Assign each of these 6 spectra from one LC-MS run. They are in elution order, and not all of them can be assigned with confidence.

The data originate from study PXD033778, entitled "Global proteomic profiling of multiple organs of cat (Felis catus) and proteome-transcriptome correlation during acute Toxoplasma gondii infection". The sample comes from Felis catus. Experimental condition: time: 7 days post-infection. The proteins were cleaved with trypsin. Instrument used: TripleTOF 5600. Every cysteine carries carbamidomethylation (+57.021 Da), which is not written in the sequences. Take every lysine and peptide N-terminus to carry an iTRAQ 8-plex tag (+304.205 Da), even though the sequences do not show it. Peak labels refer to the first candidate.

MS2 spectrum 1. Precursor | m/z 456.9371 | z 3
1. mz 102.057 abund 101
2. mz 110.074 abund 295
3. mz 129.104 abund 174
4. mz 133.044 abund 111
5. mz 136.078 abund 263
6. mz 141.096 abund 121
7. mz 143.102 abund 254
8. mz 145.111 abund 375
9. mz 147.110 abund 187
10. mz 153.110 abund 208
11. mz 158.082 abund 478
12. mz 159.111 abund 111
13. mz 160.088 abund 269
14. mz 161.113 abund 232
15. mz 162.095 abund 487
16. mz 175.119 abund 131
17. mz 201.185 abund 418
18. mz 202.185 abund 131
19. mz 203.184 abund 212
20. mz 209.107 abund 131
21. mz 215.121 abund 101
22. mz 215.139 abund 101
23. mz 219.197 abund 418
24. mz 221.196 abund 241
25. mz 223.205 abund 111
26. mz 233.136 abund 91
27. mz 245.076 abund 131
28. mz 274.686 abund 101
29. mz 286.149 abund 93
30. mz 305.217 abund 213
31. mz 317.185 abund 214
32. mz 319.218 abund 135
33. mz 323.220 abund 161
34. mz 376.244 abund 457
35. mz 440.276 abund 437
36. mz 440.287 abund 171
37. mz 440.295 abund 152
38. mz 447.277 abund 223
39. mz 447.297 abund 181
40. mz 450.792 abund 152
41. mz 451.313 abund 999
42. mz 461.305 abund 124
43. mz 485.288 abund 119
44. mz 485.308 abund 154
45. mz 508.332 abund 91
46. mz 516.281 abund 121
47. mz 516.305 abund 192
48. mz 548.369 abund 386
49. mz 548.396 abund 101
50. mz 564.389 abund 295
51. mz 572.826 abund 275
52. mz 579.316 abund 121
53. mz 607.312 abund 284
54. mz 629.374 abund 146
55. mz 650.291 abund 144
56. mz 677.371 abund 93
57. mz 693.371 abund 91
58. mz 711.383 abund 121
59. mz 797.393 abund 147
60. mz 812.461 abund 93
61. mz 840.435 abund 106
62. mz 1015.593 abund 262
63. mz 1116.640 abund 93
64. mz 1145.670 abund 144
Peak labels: 451.313 [y1] | 548.369 [y2] | 274.686 [y2(2+)] | 376.244 [b1] | 447.277 [b2] | 607.312 [b3] | 579.316 [a3]
Possible sequences: {"AACLTPK": "unlikely, 30%"}
Precursor neutral mass: 1367.789 Da

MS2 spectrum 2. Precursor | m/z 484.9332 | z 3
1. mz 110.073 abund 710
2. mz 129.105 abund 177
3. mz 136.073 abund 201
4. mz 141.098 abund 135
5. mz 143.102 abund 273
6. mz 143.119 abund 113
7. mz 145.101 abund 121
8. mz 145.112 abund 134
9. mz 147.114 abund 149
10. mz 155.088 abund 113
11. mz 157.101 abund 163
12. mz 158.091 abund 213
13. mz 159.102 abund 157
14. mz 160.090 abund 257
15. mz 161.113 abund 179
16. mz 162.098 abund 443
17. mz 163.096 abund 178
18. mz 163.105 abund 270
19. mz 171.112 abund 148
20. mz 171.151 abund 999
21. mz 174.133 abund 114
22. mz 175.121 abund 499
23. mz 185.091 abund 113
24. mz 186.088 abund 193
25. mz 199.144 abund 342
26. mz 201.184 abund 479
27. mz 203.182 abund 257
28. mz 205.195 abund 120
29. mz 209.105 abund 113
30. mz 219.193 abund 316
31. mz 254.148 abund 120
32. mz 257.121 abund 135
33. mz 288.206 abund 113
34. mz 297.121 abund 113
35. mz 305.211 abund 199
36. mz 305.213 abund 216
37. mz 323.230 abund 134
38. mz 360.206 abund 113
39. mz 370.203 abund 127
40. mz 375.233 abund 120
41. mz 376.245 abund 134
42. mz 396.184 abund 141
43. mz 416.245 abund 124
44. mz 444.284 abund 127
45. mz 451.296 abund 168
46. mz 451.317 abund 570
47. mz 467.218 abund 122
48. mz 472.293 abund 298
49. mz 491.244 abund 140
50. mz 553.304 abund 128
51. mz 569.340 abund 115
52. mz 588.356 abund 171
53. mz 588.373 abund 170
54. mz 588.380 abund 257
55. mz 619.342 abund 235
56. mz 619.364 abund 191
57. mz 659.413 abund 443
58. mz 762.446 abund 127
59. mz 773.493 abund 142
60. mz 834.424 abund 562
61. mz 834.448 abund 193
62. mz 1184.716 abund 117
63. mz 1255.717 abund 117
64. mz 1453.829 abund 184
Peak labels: 175.121 [y1] | 288.206 [y2] | 472.293 [y4] | 619.364 [y5]
Possible sequences: {"EEALSFSPLR": "unlikely, 35%"}
Precursor neutral mass: 1451.778 Da

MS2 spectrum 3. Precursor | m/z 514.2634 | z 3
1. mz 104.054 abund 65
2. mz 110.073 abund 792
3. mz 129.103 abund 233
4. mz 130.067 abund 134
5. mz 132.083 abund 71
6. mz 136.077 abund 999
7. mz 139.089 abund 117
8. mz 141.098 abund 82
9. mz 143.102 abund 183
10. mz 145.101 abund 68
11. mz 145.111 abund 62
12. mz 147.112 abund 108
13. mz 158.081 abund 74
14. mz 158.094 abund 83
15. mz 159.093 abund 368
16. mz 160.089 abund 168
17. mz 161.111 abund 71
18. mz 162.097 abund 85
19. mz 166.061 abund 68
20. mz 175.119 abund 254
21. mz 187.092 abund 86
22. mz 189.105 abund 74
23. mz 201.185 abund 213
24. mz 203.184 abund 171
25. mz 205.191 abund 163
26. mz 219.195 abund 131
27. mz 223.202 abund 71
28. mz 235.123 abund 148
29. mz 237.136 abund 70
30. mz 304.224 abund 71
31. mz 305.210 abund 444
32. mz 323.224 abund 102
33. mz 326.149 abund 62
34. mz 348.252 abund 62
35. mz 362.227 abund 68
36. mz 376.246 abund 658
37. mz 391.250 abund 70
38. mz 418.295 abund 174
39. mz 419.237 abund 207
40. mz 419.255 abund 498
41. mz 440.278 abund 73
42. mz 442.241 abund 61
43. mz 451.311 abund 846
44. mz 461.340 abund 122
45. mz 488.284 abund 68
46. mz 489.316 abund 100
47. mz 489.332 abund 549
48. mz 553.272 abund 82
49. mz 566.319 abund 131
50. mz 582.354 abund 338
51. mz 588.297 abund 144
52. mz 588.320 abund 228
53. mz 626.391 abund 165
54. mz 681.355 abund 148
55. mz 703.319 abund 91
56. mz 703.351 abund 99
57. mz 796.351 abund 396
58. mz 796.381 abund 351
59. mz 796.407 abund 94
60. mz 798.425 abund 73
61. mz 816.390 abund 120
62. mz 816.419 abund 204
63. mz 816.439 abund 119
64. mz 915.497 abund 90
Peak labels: none made
Possible sequences: no peptide assigned
Precursor neutral mass: 1539.768 Da

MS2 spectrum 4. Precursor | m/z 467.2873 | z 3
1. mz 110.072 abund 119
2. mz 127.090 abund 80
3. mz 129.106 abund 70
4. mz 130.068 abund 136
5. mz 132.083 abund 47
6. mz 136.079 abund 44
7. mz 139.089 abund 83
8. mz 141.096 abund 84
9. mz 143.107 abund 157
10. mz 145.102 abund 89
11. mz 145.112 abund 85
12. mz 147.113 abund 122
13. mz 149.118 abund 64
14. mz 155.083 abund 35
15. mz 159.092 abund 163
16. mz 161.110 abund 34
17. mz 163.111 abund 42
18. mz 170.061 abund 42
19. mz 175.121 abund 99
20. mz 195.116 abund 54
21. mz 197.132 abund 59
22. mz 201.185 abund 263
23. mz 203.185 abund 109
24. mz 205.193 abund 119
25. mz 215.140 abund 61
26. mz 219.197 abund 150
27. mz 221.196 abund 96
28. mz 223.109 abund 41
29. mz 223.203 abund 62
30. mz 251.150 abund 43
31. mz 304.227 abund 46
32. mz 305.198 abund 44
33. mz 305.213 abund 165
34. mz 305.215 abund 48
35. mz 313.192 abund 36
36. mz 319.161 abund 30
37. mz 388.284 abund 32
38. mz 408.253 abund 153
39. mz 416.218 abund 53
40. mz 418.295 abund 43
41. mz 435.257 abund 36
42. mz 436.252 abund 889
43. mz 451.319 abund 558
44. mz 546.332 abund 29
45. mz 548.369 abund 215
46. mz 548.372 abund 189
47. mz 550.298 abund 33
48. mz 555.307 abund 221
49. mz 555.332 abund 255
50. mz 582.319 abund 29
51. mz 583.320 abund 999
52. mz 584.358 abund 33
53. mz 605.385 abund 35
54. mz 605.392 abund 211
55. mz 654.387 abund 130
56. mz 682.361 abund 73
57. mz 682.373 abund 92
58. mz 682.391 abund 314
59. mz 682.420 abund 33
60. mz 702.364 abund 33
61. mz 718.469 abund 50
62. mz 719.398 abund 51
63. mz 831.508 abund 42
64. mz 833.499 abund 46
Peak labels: 451.319 [y1] | 548.372 [y2] | 605.392 [y3] | 718.469 [y4] | 436.252 [b1] | 583.320 [b2] | 682.391 [b3] | 408.253 [a1] | 555.332 [a2] | 654.387 [a3] | 305.213 [whole tag]
Possible sequences: {"MFVLGPK": "probable, 90%"}
Modified residues: only the fixed ones
Chemical formula: C52[13C]14H110N14[15N]2O14S
Precursor error: -8.4 ppm
Share of listed intensity explained: 50%
Source protein: Tr-type G domain-containing protein (EFL1, A0ABI7XSQ3)
Precursor neutral mass: 1398.840 Da

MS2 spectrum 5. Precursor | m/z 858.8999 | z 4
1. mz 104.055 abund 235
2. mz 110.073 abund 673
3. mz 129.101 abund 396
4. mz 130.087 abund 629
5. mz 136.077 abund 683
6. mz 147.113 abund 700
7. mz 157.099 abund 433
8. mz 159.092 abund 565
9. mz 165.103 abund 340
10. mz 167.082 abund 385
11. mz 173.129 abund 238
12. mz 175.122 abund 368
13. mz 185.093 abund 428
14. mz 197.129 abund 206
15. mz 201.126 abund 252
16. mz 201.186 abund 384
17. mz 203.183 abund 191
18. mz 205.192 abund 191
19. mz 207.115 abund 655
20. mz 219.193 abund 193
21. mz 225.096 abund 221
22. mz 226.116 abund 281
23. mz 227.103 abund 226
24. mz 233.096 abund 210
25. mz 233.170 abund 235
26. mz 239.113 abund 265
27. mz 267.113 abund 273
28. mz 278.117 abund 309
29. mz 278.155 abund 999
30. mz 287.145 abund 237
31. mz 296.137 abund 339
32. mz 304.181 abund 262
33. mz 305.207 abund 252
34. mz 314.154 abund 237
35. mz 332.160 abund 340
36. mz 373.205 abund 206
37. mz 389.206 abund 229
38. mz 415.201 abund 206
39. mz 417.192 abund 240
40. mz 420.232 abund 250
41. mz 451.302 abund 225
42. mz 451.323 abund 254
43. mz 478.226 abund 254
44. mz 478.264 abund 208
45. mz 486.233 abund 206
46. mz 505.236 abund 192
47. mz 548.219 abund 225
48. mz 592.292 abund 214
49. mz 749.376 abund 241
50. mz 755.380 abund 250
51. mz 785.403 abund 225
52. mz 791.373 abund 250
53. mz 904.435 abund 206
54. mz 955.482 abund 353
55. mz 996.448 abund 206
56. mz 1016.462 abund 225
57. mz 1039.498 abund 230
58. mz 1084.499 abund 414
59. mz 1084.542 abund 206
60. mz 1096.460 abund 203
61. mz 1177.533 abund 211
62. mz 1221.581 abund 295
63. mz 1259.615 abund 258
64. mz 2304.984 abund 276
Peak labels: none made
Possible sequences: none found
Precursor neutral mass: 3431.570 Da

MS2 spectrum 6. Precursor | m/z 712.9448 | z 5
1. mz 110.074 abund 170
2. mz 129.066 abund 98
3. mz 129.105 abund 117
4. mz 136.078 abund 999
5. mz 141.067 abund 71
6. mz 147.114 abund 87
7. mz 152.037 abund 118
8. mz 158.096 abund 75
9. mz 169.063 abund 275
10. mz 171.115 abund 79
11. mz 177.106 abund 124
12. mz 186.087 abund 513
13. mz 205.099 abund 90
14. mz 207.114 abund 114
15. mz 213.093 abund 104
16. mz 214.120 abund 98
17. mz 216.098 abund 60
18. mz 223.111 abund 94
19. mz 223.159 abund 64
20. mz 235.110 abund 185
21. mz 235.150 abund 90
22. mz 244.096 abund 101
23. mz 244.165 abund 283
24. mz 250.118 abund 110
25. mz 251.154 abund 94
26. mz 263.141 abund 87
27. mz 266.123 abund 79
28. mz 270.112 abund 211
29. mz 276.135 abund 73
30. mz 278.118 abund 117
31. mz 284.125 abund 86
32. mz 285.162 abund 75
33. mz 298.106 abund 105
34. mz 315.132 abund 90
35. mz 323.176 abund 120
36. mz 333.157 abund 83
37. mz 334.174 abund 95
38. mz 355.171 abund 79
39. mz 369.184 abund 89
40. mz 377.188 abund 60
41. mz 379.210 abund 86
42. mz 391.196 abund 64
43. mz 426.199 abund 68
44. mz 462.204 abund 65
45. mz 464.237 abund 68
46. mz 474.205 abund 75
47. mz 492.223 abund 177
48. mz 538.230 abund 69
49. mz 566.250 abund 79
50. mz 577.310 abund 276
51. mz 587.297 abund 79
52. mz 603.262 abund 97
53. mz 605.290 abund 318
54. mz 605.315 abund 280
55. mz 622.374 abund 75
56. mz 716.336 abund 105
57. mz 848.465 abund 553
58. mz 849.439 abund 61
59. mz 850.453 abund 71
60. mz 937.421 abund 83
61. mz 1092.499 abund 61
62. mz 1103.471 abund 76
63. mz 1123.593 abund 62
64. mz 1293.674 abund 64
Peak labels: none made
Possible sequences: not identified
Precursor neutral mass: 3559.688 Da